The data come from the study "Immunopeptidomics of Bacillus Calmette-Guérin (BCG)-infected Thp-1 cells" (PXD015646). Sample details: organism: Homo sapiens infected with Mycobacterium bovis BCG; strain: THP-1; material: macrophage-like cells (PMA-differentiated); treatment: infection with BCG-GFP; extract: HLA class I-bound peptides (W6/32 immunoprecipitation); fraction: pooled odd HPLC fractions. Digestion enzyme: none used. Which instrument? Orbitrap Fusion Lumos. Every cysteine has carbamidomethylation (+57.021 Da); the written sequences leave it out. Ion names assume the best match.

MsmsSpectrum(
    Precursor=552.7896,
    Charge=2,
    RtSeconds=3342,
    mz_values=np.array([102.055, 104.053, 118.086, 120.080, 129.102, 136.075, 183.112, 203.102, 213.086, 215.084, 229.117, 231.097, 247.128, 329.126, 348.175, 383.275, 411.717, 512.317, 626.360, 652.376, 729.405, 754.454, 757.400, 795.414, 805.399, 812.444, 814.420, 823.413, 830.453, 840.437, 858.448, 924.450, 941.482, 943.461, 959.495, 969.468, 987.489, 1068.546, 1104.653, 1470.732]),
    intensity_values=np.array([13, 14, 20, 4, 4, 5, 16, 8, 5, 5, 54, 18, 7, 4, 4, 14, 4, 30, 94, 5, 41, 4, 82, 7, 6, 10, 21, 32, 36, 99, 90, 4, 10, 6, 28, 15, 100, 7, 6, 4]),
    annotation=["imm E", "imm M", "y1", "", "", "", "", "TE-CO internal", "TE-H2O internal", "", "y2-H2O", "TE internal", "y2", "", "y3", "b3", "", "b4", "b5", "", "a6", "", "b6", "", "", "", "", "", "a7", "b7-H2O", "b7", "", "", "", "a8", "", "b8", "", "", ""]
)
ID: RLLENMTEV (99%)
Modified residues: none | Molecular formula: C46H81N13O16S | Calculated monoisotopic mass: 1103.5645 Da | Share of listed intensity explained: 81% | Measured neutral mass: 1103.565 Da | Order not fixed by the main ion series: R1-L3